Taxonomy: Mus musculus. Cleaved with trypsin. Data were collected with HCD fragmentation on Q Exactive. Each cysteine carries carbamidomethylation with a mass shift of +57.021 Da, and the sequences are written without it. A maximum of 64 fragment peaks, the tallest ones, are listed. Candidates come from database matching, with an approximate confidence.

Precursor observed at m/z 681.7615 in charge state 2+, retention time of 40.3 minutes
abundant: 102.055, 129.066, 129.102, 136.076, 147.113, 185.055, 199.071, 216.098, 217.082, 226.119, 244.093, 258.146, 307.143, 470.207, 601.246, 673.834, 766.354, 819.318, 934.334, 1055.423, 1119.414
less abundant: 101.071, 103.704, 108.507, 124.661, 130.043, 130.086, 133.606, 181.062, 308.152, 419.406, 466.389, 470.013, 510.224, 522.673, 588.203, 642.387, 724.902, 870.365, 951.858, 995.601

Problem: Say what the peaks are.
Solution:
b2: 244.093
y1-H2O: 129.102
a2: 216.098
y2: 307.143
y9: 1119.414
y7: 934.334
y3: 470.207
y4: 601.246
E immonium: 102.055
y1: 147.113
y9-CH4SO: 1055.423
y6: 819.318
Y immonium: 136.076
Q immonium: 101.071
y1-NH3: 130.086

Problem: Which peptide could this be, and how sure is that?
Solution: {"NEGQDAM(ox)MYCK": 0.95}

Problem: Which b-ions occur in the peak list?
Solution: b2.

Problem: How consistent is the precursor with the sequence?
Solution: The calculated m/z comes out at 681.7598, for an error of +2.5 ppm.

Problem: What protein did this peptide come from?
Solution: Neuroplastin (Nptn, P97300), residues 249 to 259.